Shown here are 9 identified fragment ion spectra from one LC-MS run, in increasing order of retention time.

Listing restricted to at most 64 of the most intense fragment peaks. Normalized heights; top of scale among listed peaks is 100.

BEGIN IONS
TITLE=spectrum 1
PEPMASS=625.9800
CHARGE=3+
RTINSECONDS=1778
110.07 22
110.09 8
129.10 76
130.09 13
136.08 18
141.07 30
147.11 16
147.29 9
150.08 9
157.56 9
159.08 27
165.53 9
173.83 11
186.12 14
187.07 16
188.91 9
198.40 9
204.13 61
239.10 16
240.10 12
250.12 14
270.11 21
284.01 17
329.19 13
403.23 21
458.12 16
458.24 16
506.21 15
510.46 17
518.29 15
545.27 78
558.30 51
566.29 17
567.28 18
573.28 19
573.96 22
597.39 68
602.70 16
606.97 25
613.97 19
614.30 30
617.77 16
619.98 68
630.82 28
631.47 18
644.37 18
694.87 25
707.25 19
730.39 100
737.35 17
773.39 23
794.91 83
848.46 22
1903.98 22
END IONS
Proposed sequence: [Carbamyl]-DEETVRKAMEAVAAQGK, 0.90
Annotation:
mz,ion
129.10,y1-H2O
130.09,y1-NH3
147.11,y1
186.12,y2-H2O
204.13,y2
403.23,y4
619.98,precursor-H2O+++
644.37,y7
737.35,b13++

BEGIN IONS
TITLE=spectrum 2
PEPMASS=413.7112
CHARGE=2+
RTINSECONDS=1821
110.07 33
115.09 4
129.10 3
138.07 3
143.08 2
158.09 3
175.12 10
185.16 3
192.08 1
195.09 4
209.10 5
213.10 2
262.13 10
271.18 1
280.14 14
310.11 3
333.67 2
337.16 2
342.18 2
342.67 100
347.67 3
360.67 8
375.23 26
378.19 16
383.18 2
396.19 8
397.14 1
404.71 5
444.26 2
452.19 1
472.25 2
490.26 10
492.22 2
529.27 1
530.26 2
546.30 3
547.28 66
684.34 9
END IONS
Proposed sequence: AAHGN[Deamidated]SLR, 0.99
Annotation:
mz,ion
110.07,immonium H
115.09,a2
143.08,b2
158.09,y1-NH3
175.12,y1
195.09,internal HG
209.10,internal AH
262.13,b3-H2O
271.18,y2-NH3
280.14,b3
310.11,internal HGN[Deamidated]
333.67,y6-H2O++
337.16,b4
342.67,y6++
375.23,y3
378.19,y7++
397.14,internal HGN[Deamidated]S
404.71,precursor-H2O++
452.19,b5
472.25,y4-H2O
490.26,y4
529.27,y5-H2O
530.26,y5-NH3
547.28,y5
684.34,y6

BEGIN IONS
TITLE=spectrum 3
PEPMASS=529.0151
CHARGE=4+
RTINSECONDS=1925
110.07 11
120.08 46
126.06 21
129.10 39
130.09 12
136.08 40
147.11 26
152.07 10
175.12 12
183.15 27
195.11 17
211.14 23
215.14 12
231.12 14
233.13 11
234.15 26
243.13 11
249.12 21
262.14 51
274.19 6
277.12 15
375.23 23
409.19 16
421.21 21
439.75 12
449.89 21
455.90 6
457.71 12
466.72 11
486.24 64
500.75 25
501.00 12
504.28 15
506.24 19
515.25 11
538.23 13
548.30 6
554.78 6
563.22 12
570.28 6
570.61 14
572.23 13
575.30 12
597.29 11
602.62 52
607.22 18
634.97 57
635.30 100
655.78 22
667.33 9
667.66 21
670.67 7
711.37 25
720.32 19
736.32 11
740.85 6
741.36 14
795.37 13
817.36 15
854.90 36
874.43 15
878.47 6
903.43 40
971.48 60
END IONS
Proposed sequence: IPPPPMDEKHPYYNSISK, 0.99
Annotation:
mz,ion
110.07,immonium H
129.10,y1-H2O
130.09,y1-NH3
136.08,immonium Y
147.11,y1
183.15,a2
195.11,internal PP
211.14,b2
234.15,y2
455.90,y11+++
486.24,y8++
500.75,y17++++
501.00,y17++++ M+1
538.23,internal PYYN
548.30,y5
554.78,y9++
570.28,y14+++
602.62,y15+++
634.97,y16+++
635.30,y16+++ M+1
667.33,y17+++
711.37,y6
740.85,y12++
854.90,y14++
874.43,y7
903.43,y15++
971.48,y8

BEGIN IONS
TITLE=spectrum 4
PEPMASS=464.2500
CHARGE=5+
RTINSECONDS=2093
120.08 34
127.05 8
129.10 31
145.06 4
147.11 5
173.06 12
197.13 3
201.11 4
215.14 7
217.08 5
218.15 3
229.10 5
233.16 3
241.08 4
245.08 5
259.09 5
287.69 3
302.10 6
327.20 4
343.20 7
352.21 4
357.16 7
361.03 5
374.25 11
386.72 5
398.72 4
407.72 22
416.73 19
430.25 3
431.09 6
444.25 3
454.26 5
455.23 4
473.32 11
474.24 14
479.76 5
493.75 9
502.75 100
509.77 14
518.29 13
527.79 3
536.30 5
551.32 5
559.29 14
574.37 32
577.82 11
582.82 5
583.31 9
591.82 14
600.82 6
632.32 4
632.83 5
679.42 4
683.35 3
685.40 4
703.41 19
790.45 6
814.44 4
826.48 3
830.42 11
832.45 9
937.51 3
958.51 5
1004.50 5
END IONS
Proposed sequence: ELKPTKPMQFLGDEETVRKA, 0.99
Annotation:
mz,ion
120.08,immonium F
145.06,internal GD-CO
173.06,internal GD
201.11,internal PM-CO
215.14,a2
217.08,internal DE-CO
218.15,y2
229.10,internal PM
241.08,internal EE-H2O
245.08,internal DE
259.09,internal EE
287.69,y5++
302.10,internal GDE
327.20,internal KPT
343.20,y6-H2O++
352.21,y6++
357.16,internal PMQ
374.25,y3
407.72,y7-H2O++
416.73,y7++
454.26,b8-H2O++
473.32,y4
474.24,y8++
493.75,y9-H2O++
502.75,y9++
518.29,b9-H2O++
551.32,b5-H2O
559.29,y10++
574.37,y5
591.82,b10-H2O++
600.82,b10++
632.83,y11++
679.42,b6-H2O
683.35,internal PTKPMQ
685.40,y6-H2O
703.41,y6
814.44,y7-H2O
832.45,y7
1004.50,y9

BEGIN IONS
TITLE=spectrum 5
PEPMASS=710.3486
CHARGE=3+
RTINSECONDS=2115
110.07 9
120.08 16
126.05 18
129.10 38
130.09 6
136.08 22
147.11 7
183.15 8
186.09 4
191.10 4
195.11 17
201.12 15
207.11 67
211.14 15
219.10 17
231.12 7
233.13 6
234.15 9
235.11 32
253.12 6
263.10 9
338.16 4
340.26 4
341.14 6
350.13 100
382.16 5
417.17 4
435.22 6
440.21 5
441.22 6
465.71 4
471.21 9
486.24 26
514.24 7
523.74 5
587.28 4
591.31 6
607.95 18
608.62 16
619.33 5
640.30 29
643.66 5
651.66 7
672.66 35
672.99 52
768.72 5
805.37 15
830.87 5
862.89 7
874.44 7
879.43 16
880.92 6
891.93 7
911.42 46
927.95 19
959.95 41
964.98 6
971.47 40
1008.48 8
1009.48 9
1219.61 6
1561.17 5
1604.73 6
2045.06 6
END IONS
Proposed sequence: IPPPPM[Oxidation]DEKHPYYNSISK, 0.90
Annotation:
mz,ion
110.07,immonium H
129.10,y1-H2O
130.09,y1-NH3
136.08,immonium Y
147.11,y1
183.15,a2
211.14,b2
234.15,y2
486.24,y8++
607.95,y15+++
640.30,y16+++
672.66,y17+++
672.99,y17+++ M+1
805.37,y13-H2O++
862.89,y14++
874.44,y7
879.43,y15-CH4SO++
911.42,y15++
927.95,y16-CH4SO++
959.95,y16++
971.47,y8
1008.48,y17++
1219.61,y10-NH3

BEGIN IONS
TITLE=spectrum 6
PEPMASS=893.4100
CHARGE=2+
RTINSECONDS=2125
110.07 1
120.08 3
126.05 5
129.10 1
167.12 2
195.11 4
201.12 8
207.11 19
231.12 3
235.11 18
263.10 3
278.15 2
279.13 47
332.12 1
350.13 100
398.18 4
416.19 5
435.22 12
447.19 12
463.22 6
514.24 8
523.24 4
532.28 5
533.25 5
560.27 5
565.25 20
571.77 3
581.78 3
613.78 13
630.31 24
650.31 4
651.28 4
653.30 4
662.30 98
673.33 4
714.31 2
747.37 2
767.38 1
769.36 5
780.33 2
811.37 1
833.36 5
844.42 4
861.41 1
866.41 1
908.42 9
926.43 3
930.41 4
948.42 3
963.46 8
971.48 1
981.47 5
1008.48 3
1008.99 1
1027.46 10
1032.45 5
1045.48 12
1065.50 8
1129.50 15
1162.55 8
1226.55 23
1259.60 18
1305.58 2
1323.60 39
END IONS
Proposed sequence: SFDIPPPPM[Oxidation]DEKHPY, 0.99
Annotation:
mz,ion
110.07,immonium H
120.08,immonium F
167.12,internal PP-CO
195.11,internal PP
207.11,a2
235.11,b2
263.10,internal FD
279.13,y2
332.12,b3-H2O
350.13,b3
398.18,y3-H2O
416.19,y3
435.22,a4
463.22,b4
532.28,a5
533.25,y9-CH4SO++
560.27,b5
565.25,y9++
581.78,y10-CH4SO++
613.78,y10++
630.31,y11-CH4SO++
651.28,internal PPPPM[Oxidation]D
653.30,y11-H2O++
662.30,y11++
673.33,y5
714.31,internal PPM[Oxidation]DEK
861.41,precursor-CH4SO++
1032.45,y8
1065.50,y9-CH4SO
1129.50,y9
1162.55,y10-CH4SO
1226.55,y10
1259.60,y11-CH4SO
1305.58,y11-H2O
1323.60,y11

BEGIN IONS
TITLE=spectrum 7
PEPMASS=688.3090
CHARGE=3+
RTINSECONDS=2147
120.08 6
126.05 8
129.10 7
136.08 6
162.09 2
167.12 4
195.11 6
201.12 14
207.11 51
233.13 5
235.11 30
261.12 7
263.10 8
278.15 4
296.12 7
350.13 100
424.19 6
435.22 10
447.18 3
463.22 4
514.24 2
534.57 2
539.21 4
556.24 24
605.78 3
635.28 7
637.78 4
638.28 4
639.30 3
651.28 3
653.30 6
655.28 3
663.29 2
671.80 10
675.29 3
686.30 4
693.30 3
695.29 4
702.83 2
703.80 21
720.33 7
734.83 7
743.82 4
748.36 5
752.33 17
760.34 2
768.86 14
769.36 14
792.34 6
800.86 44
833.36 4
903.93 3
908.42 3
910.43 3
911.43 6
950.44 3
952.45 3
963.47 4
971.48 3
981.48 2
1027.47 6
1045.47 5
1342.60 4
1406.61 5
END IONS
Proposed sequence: SFDIPPPPM[Oxidation]DEKHPYYN, 0.99
Annotation:
mz,ion
120.08,immonium F
136.08,immonium Y
167.12,internal PP-CO
195.11,internal PP
207.11,a2
233.13,internal PY-CO
235.11,b2
261.12,internal PY
263.10,internal FD
296.12,y2
350.13,b3
424.19,internal PYY
435.22,a4
463.22,b4
539.21,y4-NH3
556.24,y4
651.28,internal PPPPM[Oxidation]D
655.28,y10++
671.80,y11-CH4SO++
693.30,y5
695.29,y11-NH3++
703.80,y11++
720.33,y12-CH4SO++
743.82,y12-NH3++
752.33,y12++
768.86,y13-CH4SO++
769.36,y13-CH4SO++ M+1
792.34,y13-NH3++
800.86,y13++
950.44,y7
1342.60,y11-CH4SO
1406.61,y11

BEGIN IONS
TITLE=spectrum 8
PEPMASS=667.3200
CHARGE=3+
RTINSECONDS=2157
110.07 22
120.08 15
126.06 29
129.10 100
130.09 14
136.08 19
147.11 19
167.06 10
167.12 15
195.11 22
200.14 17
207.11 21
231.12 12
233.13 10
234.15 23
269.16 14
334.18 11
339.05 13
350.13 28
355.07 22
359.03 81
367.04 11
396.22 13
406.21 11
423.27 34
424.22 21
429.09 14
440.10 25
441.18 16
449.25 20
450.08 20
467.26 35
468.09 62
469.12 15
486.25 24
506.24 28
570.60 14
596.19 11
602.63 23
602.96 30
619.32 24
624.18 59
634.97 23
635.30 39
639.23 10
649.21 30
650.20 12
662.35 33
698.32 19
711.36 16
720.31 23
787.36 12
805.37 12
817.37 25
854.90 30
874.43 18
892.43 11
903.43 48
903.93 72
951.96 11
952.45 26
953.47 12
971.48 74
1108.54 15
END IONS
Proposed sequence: PPPPMDEKHPYYNSISK, 0.90
Annotation:
mz,ion
110.07,immonium H
129.10,y1-H2O
130.09,y1-NH3
136.08,immonium Y
147.11,y1
167.12,a2
195.11,b2
234.15,y2
441.18,internal PPMD
486.25,y8++
506.24,b9-H2O++
602.63,y15+++
602.96,y15+++ M+1
634.97,y16+++
635.30,y16+++ M+1
698.32,internal PPMDEK
711.36,y6
854.90,y14++
874.43,y7
892.43,b8
903.43,y15++
903.93,y15++ M+1
951.96,y16++
953.47,y8-H2O
971.48,y8
1108.54,y9

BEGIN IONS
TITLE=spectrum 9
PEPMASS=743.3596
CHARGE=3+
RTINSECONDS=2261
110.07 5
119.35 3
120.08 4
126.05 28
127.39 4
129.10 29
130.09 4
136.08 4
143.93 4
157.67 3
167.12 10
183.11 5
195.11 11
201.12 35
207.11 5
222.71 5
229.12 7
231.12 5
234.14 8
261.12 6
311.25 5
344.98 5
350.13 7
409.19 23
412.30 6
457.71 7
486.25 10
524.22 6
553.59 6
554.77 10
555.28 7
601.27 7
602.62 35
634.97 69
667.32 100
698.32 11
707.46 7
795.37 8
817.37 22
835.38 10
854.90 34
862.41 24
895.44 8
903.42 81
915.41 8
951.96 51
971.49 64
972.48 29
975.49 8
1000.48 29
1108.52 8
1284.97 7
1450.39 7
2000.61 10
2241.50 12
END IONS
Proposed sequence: DIPPPPMDEKHPYYNSISK, 0.90
Annotation:
mz,ion
110.07,immonium H
129.10,y1-H2O
130.09,y1-NH3
136.08,immonium Y
201.12,a2
229.12,b2
234.14,y2
486.25,y8++
554.77,y9++
634.97,y16+++
667.32,y17+++
698.32,internal PPMDEK
854.90,y14++
903.42,y15++
951.96,y16++
971.49,y8
1000.48,y17++
1108.52,y9

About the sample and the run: The sample material stems from Homo sapiens. MS2 fragmentation method: HCD.